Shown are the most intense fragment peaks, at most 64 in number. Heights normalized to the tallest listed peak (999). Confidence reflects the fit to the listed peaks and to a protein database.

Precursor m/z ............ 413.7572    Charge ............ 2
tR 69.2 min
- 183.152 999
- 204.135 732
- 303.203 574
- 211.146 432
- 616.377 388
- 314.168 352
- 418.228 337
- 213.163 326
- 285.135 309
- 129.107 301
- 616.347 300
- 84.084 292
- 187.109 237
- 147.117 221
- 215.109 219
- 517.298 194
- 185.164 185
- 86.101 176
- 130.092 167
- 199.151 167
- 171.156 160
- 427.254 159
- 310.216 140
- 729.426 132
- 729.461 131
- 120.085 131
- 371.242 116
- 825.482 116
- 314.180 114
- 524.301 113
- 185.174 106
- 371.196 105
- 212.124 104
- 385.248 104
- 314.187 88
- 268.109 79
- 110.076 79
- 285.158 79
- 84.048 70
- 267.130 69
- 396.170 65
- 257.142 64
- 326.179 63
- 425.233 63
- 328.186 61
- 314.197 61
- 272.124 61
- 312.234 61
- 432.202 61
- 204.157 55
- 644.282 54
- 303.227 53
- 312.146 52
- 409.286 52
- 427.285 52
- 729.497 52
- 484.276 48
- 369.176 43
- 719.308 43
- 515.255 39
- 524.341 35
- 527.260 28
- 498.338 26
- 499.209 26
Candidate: PLVVDVGK (0.99)
Modified residues: none
Chemical formula: C38H67N9O11
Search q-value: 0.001
Precursor neutral mass: 825.500 Da
Peak annotations:
183.15	a2
204.14	y2
303.20	y3
211.15	b2
616.38	y6
418.23	y4
213.16	internal LV
187.11	y2-17
517.30	y5
185.16	internal LV-28
310.22	b3
729.46	y7
524.30	b5
371.20	internal VDVG
272.12	internal DVG
409.29	b4

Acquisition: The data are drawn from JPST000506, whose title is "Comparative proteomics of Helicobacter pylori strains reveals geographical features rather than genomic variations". Sample details: organism: Helicobacter pylori. The digestion used trypsin.